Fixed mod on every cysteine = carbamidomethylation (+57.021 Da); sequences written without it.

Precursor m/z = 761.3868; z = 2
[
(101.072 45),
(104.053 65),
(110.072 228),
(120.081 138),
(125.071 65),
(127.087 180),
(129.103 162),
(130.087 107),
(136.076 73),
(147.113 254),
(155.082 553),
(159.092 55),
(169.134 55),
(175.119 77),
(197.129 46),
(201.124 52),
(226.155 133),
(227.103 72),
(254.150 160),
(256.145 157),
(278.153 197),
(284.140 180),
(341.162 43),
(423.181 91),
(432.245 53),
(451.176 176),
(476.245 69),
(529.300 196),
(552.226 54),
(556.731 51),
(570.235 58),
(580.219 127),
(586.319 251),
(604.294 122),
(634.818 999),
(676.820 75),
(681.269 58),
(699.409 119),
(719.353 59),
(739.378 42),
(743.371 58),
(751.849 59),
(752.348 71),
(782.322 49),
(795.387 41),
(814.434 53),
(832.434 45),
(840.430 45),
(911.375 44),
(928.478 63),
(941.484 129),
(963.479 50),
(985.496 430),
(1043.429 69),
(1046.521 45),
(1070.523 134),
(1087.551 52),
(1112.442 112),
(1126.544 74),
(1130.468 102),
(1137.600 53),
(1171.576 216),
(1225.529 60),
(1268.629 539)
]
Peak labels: 147.113 = y1 +K, 432.245 = y4 +PST, 529.300 = y5 +P, 586.319 = y6 +G, 699.409 = y7 +L, 814.434 = y8 +D, 928.478 = y9 +N, 985.496 = y10 +G, 1171.576 = y11 +W, 1268.629 = y12 +P, 634.818 = y12++, 155.082 = b2 +GP, 254.150 = b3 +V, 129.103 = y1-H2O, 130.087 = y1-NH3, 127.087 = a2, 226.155 = a3, 169.134 = internal PV-CO, 197.129 = internal PV, 256.145 = internal PW-CO, 284.140 = internal PW, 341.162 = internal PWG, 570.235 = internal PWGND, 159.092 = immonium W
Interpretation: GPVPWGNDLGPPSTK, probability 0.99
Modified residues: none; Monoisotopic mass: 1520.7623 Da; Cleavages seen: 11 of 14; Protein: ArfGAP with SH3 domain, ankyrin repeat and PH domain 1 (ASAP1, A0A8V0XXM6); Observed mass: 1520.759 Da

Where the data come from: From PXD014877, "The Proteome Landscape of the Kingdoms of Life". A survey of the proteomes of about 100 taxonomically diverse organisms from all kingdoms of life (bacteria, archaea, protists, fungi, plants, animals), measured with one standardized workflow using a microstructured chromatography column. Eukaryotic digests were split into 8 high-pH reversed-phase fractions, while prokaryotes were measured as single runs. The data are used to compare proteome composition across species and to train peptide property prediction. Experimental condition: organism: Gallus gallus; fraction: high-pH fraction 7. Digestion enzyme: trypsin. Tandem mass spectra were obtained on Q Exactive by means of HCD fragmentation.